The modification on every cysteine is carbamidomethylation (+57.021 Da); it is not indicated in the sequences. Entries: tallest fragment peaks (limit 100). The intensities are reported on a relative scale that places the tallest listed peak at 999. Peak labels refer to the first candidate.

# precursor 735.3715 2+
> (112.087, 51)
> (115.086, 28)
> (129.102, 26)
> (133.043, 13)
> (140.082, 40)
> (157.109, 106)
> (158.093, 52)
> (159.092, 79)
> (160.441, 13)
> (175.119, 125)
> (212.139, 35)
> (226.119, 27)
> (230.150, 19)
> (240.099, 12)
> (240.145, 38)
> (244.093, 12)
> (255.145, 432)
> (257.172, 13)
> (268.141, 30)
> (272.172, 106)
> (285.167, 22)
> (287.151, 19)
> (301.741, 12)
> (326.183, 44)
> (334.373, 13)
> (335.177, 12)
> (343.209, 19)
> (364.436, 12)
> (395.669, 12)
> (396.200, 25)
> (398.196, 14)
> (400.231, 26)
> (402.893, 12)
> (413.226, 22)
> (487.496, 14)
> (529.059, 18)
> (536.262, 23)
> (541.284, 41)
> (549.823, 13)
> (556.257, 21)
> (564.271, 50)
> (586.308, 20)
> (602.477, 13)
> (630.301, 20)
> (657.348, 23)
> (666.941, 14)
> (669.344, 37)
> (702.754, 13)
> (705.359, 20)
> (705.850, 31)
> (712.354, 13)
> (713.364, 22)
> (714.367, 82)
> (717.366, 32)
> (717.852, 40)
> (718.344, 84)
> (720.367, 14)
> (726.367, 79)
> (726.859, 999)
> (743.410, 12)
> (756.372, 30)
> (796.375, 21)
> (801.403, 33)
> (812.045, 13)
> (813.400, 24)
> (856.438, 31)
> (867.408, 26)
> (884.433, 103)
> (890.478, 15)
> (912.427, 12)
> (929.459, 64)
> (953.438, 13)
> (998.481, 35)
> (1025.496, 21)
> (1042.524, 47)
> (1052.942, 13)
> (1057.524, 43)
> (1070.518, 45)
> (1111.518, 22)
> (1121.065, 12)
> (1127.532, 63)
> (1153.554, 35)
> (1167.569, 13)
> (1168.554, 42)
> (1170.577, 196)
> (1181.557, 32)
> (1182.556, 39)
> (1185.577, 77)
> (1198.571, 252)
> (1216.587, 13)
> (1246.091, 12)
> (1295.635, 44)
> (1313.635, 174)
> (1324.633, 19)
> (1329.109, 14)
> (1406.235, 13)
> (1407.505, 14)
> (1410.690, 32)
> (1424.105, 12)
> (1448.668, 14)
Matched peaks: 175.119 y1 | 272.172 y2 | 343.209 y3 | 400.231 y4 | 586.308 y5 | 657.348 y6 | 714.367 y7 | 801.403 y8 | 929.459 y9 | 1057.524 y10 | 1185.577 y11 | 1313.635 y12 | 285.167 b2 | 413.226 b3 | 541.284 b4 | 669.344 b5 | 756.372 b6 | 813.400 b7 | 884.433 b8 | 1070.518 b9 | 1127.532 b10 | 564.271 b10²⁺ | 1198.571 b11 | 1295.635 b12 | 157.109 y1-H2O | 158.093 y1-NH3 | 255.145 y2-NH3 | 326.183 y3-NH3 | 912.427 y9-NH3 | 1167.569 y11-H2O | 1168.554 y11-NH3 | 268.141 b2-NH3 | 396.200 b3-NH3 | 796.375 b7-NH3 | 398.196 b7-H2O²⁺ | 867.408 b8-NH3 | 1181.557 b11-NH3 | 257.172 a2 | 856.438 a8 | 1042.524 a9 | 1170.577 a11 | 726.367 p-H2O²⁺ | 726.859 p-NH3²⁺ | 226.119 GAP internal | 112.087 R-NH3 immonium | 159.092 W immonium | 1182.556 b11-NH3+i
Top candidate: RQQQQSGAWGAPR
Conf.: almost certain
Intensity explained: 79%
Backbone bonds with an ion: 12 of 12
From protein: Leucine-rich repeat and calponin homology domain-containing protein 4 (LRCH4, O75427)
Residues: 417-429
Precursor neutral mass: 1468.728 Da
Residues whose order the peaks leave open: none

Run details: The analysed material came from Homo sapiens. Conditions of this sample: clinical group: histologically normal; time: adult; material: natural killer cells; extract: SDS-PAGE gel protein fractionation; method: gel fractionation, LTQ Orbitrap Elite; fraction: 10. Proteins were proteolysed with trypsin. Tandem mass spectra were obtained by HCD.